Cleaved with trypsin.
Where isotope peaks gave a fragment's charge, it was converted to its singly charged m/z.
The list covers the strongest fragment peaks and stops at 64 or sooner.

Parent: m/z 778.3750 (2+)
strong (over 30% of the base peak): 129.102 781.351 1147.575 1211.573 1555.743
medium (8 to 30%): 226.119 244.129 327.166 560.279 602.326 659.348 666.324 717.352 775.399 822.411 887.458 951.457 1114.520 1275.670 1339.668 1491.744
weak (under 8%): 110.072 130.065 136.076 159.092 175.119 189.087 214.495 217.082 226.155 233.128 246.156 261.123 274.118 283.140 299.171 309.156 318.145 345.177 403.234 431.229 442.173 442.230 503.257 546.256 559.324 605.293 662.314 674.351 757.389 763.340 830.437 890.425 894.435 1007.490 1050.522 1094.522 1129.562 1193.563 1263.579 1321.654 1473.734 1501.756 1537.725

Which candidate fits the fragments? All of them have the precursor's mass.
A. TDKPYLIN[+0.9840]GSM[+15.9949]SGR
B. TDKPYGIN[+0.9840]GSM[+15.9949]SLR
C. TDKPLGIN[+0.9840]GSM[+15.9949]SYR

Result: B, TDKPYGIN[+0.9840]GSM[+15.9949]SLR.

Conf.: high
Peak labels: [(136.08, "Imm-Y"), (175.12, "y1"), (189.09, "a2"), (217.08, "b2"), (318.15, "PYG internal"), (327.17, "b3-18"), (345.18, "b3"), (431.23, "PYGI internal"), (442.23, "b4"), (546.26, "PYGIN[+0.9840] internal"), (602.33, "y6-64"), (605.29, "b5"), (662.31, "b6"), (666.32, "y6"), (717.35, "y7-64"), (757.39, "b7-18"), (763.34, "y7-18"), (775.40, "b7"), (781.35, "y7"), (830.44, "y8-64"), (887.46, "y9-64"), (890.43, "b8"), (894.44, "y8"), (951.46, "y9"), (1050.52, "y10-64"), (1114.52, "y10"), (1147.58, "y11-64"), (1193.56, "y11-18"), (1211.57, "y11"), (1275.67, "y12-64"), (1321.65, "y12-18"), (1339.67, "y12"), (1555.74, "precursor")]